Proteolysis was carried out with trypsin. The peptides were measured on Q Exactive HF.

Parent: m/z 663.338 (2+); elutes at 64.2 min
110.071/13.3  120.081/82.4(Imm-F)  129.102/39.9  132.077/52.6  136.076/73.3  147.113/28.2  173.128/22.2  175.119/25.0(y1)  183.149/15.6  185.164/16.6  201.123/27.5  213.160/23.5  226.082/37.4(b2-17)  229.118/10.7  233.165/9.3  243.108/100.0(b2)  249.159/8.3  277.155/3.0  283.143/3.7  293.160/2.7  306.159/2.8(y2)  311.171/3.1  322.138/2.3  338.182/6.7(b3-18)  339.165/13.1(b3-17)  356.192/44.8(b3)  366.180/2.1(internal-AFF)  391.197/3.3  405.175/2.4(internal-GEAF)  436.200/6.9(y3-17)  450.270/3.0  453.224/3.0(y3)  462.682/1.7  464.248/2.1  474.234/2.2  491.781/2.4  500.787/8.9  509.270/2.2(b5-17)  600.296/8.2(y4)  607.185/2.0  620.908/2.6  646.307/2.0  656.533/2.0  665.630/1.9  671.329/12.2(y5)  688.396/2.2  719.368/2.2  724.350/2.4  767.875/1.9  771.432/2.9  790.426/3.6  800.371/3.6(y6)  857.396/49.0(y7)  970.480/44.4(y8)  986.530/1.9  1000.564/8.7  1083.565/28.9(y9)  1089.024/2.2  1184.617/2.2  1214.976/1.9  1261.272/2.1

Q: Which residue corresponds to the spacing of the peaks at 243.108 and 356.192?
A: Peak-to-peak difference 113.084; matches leucine or isoleucine (L/I), residue mass 113.084.

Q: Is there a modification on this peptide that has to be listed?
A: No, nothing to report.

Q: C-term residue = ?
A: Arginine [R].

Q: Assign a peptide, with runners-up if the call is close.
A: NQLLGEAFFMR (secure, 99%)

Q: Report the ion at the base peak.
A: The peak at m/z 243.108 comes from b2, that is, the first 2 residues (NQ), charge 1+.

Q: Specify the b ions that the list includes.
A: b2 and b3.

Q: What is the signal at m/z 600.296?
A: At m/z 600.296: y4, corresponding to the last 4 residues (FFMR), charge 1+.